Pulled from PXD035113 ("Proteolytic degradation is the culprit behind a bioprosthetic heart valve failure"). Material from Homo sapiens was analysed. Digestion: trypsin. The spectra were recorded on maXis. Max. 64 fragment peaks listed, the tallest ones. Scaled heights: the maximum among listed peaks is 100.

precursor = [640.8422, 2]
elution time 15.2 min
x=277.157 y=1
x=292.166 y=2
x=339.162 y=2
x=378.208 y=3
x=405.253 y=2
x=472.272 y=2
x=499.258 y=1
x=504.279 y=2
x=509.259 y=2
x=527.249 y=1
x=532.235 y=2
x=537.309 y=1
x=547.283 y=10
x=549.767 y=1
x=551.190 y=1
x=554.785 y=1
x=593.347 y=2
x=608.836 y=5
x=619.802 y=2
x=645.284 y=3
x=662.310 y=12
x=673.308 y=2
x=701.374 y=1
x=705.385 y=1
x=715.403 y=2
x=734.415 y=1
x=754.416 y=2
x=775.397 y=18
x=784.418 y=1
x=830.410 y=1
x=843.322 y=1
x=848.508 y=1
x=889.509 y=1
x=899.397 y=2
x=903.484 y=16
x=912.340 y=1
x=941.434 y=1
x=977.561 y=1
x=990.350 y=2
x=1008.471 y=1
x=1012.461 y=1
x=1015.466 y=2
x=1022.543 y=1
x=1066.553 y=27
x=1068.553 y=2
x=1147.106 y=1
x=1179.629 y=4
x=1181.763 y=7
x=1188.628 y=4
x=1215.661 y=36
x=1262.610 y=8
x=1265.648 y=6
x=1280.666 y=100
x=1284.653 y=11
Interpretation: TIYKLN(+0.98)GVSER
Confidence in the match: probable
Alternatives: none found
Mods: deamidation on N6; Monoisotopic mass: 1279.6772 Da; Error: -5.7 ppm; Explained intensity: 29%; Taxon: Homo sapiens; Neutral mass: 1279.670 Da; Stretches of unproven order: G7-R11
Marked peaks: 1066.55 -> y9+ | 775.40 -> y7+ | 903.48 -> y8+ | 662.31 -> y6+ | 547.28 -> y5+ | 1179.63 -> y10+ | 378.21 -> b3+ | 645.28 -> y6-NH3+ | 734.42 -> b6+